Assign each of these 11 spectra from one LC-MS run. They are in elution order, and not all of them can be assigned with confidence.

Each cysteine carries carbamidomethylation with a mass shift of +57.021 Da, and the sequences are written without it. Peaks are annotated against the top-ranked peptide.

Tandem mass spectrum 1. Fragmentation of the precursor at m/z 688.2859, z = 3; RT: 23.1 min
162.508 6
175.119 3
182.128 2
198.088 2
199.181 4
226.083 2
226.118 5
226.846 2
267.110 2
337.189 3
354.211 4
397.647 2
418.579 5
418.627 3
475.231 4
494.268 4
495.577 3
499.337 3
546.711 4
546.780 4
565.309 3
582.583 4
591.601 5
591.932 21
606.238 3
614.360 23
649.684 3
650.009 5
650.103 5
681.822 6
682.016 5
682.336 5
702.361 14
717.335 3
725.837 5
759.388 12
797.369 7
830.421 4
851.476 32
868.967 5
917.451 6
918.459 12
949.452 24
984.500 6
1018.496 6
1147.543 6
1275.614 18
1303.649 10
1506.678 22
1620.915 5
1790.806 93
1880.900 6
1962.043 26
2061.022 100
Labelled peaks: 175.119: y1 | 494.268: y4 | 565.309: y5 | 702.361: y6 | 830.421: y8 | 917.451: y9 | 1018.496: y10 | 1147.543: y11 | 1275.614: y13 | 681.822: y14(2+) | 1506.678: y16 | 797.369: y17(2+) | 1790.806: y19-18
Proposed sequence: S(ph)SSQSGSSGAETSGAHATAFR, about even; or SS(ph)SQSGSSGAETSGAHATAFR, less likely; or SSS(ph)QSGSSGAETSGAHATAFR, less likely
These differ only in where the modification sits.

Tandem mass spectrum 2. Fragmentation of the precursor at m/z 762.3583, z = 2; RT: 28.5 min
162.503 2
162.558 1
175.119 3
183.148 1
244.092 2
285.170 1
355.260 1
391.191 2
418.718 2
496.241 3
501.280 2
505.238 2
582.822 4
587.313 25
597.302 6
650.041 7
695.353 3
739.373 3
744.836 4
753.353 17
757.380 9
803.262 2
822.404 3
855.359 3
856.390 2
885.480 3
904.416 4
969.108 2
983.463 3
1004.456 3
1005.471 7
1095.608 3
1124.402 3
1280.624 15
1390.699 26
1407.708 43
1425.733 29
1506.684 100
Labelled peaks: 175.119: y1 | 391.191: y3 | 587.313: y5 | 855.359: y7 | 983.463: y8 | 597.302: y10(2+) | 1280.624: y11 | 244.092: b2 | 757.380: y7-98 | 885.480: y8-98 | 1095.608: y10-98 | 753.353: p-18(2+)
Proposed sequence: QDSPIKTS(ph)PVSER, highly likely; or QDSPIKT(ph)SPVSER, less likely
These differ only in where the modification sits.
Theoretical neutral mass: 1522.7029 Da
Order taken from the database: Q1-D2, P4-I5, T7-S8, P9-V10, S11-E12

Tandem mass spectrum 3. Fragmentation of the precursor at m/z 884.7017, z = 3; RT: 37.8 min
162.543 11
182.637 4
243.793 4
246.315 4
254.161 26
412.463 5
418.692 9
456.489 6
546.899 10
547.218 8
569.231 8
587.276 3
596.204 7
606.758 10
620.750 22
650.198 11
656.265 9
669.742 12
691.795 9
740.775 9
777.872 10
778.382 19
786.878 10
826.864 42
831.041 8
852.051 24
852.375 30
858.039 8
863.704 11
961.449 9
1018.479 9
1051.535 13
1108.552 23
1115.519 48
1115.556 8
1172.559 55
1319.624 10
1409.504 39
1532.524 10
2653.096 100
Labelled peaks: 961.449: y9 | 1018.479: y10 | 1115.519: y11 | 1172.559: y12 | 596.204: b11(2+) | 669.742: b12(2+) | 1409.504: b13 | 740.775: b14(2+) | 1108.552: y12-64 | 569.231: b5-98 | 547.218: b11-98(2+) | 620.750: b12-98(2+) | 656.265: b13-98(2+) | 691.795: b14-98(2+) | 852.051: p-98(3+)
Proposed sequence: (ac)-ADRDS(ph)GSEHGGFAAGPGPM(ox)QQGAASR, about even; or (ac)-ADRDSGS(ph)EHGGFAAGPGPM(ox)QQGAASR, less likely
These differ only in where the modification sits.

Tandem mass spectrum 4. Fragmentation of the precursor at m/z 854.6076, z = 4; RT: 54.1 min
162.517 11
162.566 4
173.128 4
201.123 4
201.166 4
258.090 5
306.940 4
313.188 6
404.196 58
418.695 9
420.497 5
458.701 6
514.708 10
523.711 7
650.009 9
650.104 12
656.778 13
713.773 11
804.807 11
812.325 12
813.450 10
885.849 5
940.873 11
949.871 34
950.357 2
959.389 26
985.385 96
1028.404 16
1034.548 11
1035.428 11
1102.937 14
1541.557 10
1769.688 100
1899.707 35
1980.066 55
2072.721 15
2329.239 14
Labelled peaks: 404.196: y3 | 713.773: y11(2+) | 1769.688: y15 | 949.871: y16(2+) | 985.385: y17(2+) | 812.325: b7 | 959.389: b8 | 523.711: b9(2+) | 804.807: y13-17(2+) | 940.873: y16-18(2+) | 1028.404: b9-18 | 514.708: b9-18(2+) | 173.128: internal-SL-28 | 201.123: internal-SL | 258.090: internal-PC
Proposed sequence: SEQHTDNFSLSTVAEGSQANDCTCKEDPCK, highly likely
Theoretical neutral mass: 3414.4035 Da
Order taken from the database: S1-N7, L10-V13, G16-A19, N20-D27, P28-K30

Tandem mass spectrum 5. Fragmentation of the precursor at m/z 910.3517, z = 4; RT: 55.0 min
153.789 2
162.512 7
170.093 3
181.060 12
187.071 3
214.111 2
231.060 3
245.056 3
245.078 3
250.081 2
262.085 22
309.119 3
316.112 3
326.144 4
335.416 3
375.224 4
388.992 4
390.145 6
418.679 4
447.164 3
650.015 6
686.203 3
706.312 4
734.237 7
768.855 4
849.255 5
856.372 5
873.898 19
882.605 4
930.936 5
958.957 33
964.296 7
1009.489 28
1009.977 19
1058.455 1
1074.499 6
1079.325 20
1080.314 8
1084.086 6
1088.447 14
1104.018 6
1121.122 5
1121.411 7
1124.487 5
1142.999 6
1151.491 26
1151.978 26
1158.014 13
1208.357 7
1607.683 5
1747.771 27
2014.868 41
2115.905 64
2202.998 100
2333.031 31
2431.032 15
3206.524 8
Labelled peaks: 375.224: y3 | 2014.868: y16 | 2115.905: y17 | 1058.455: y17(2+) | 1151.491: y19(2+) | 2431.032: y20 | 262.085: b2 | 390.145: b3 | 447.164: b4 | 734.237: b7 | 849.255: b8 | 964.296: b9 | 1079.325: b10 | 1208.357: b11 | 873.898: y14-98(2+) | 958.957: y16-98(2+) | 1009.489: y17-98(2+) | 1142.999: y19-17(2+) | 2333.031: y20-98 | 245.056: b2-17 | 326.144: b3-64 | 187.071: internal-EG | 231.060: internal-DD | 245.078: internal-DE | 316.112: internal-EEG
Proposed sequence: NM(ox)QGGDDDDDEEGETGLT(ph)EEEKEEEEKEVEK, highly likely
Theoretical neutral mass: 3637.3782 Da
Order taken from the database: N1-M2, G5-D7, G13-E14, G16-E28, V29-K31

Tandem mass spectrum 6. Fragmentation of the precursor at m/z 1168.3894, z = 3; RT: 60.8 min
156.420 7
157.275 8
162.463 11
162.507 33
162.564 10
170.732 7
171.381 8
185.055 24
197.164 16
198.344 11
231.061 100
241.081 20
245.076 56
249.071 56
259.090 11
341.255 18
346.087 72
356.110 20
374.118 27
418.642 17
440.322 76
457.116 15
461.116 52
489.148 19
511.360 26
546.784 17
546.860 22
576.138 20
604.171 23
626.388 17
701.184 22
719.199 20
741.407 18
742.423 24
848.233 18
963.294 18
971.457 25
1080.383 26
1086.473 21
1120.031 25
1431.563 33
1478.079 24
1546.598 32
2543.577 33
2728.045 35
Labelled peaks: nothing assigned
Proposed sequence: unknown

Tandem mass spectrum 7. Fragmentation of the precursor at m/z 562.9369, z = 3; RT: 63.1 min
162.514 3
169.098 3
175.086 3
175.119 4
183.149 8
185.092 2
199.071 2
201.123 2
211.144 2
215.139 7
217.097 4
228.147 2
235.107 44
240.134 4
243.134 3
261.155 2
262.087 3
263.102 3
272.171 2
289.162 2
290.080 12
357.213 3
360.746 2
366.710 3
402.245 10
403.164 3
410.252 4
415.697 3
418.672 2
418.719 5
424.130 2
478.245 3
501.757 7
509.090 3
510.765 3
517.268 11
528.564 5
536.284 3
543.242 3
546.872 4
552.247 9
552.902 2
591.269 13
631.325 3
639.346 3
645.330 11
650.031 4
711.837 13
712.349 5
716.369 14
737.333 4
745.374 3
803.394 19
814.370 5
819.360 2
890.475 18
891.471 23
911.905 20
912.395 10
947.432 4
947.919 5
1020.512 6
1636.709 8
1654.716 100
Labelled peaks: 175.119: y1 | 289.162: y2 | 402.245: y3 | 517.268: y4 | 645.330: y5 | 716.369: y6 | 803.394: y7 | 228.147: b2 | 737.333: b6 | 410.252: b4-98 | 591.269: b5-18 | 639.346: b6-98
Proposed sequence: RAS(ph)LTQFSAQDINR, highly likely; or RASLT(ph)QFSAQDINR, less likely
These differ only in where the modification sits.
Theoretical neutral mass: 1685.7886 Da
Order taken from the database: R1-A2, S3-Q6

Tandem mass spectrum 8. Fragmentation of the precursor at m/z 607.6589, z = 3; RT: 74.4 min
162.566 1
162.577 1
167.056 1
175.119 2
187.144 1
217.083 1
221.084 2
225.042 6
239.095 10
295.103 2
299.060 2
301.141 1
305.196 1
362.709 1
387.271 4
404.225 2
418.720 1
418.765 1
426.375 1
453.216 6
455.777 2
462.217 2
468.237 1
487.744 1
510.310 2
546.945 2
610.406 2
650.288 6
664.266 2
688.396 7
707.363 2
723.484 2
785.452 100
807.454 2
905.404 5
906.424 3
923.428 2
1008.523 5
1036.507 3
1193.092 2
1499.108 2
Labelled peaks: 175.119: y1 | 387.271: y3 | 688.396: y6 | 785.452: y7 | 707.363: b6 | 923.428: b8 | 462.217: b8(2+) | 1036.507: b9 | 510.310: b5-98 | 305.196: b6-98(2+) | 362.709: b7-98(2+) | 906.424: b8-17 | 453.216: b8-18(2+) | 1008.523: a9 | 217.083: internal-DT
Proposed sequence: KRGS(ph)VVDTIPSVDLVR, almost certain
Theoretical neutral mass: 1819.9557 Da
Order taken from the database: K1-V6, D7-T8, S11-D13, L14-V15

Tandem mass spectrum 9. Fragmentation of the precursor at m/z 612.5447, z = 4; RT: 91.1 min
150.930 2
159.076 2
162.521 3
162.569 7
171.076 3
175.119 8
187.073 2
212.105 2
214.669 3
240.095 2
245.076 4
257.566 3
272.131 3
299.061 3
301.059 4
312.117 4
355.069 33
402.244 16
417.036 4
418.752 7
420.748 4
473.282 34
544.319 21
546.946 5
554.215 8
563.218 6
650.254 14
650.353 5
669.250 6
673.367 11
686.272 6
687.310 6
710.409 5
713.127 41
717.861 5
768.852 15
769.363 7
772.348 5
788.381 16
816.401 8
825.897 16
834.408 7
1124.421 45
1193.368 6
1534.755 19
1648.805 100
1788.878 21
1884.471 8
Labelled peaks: 175.119: y1 | 402.244: y3 | 473.282: y4 | 544.319: y5 | 673.367: y6 | 788.381: y7 | 1534.755: y13 | 1648.805: y14 | 686.272: b6 | 272.131: y2-17 | 240.095: b2-18 | 312.117: b3-17 | 554.215: b5-18 | 669.250: b6-17 | 245.076: internal-DE
Proposed sequence: QEAENNLNTFRQDVDEAALNR, highly likely
Theoretical neutral mass: 2446.1473 Da
Order taken from the database: Q1-N6, T9-V14, L19-N20

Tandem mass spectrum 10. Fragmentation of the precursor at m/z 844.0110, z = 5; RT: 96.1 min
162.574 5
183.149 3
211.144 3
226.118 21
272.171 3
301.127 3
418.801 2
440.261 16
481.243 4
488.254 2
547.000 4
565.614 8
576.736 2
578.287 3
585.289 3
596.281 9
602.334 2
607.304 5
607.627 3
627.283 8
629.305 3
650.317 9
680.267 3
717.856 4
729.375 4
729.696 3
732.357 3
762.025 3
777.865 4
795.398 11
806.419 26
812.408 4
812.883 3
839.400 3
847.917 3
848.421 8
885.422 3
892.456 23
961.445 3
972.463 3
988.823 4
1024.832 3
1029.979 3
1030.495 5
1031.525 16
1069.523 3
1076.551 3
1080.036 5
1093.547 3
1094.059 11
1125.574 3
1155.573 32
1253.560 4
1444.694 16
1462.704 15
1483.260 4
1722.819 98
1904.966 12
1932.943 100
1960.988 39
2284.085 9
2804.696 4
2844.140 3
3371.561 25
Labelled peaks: 440.261: y4 | 795.398: y7 | 892.456: y8 | 1253.560: y11 | 627.283: y11(2+) | 1029.979: y18(2+) | 2284.085: y20 | 762.025: y20(3+) | 650.317: b11(2+) | 1462.704: b12 | 1722.819: b14 | 607.304: b15(3+) | 1932.943: b16 | 481.243: y9-98(2+) | 1155.573: y11-98 | 578.287: y11-98(2+) | 777.865: y14-98(2+) | 972.463: y17-18(2+) | 1960.988: y18-98 | 1093.547: y20-98(2+) | 1904.966: y33-98(2+) | 1444.694: b12-18 | 183.149: internal-PL-28 | 211.144: internal-PL | 226.118: internal-PQ | 596.281: internal-PVHFD
Proposed sequence: AHTHHLLHQHSYPYPLPQPLPVHFDPPS(ph)PPEEPPAR, highly likely
Theoretical neutral mass: 4215.0269 Da
Order taken from the database: A1-S11, P13-Y14, P17-Q18, P19-D25, P26-S28, P30-E32, P33-R36

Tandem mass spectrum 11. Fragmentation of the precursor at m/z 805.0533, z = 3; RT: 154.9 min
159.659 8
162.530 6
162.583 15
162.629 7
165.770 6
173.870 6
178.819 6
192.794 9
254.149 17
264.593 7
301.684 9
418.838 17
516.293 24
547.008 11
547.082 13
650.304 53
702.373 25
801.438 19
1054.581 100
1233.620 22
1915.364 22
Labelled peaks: 516.293: y4 | 702.373: y5 | 801.438: y6 | 1054.581: y9 | 254.149: internal-VPG
Proposed sequence: (pyro)-QASGGNVDRQPS(ph)VPGVVWPPFR, less likely; or (pyro)-QAS(ph)GGNVDRQPSVPGVVWPPFR, less likely
These differ only in where the modification sits.

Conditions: The sample is from Carassius carassius. Brain tissue lysed, acetone-precipitated, reduced, alkylated and trypsin-digested; phosphopeptides enriched on TiO2; nano-LC C18 50 cm, 180 min gradient; Q Exactive data-dependent top-10 HCD, label-free quantitation. Recorded for this sample: material: brain; extract: phosphopeptides (TiO2 enrichment). The sample was digested using trypsin. Measurements were performed with Q Exactive as the instrument.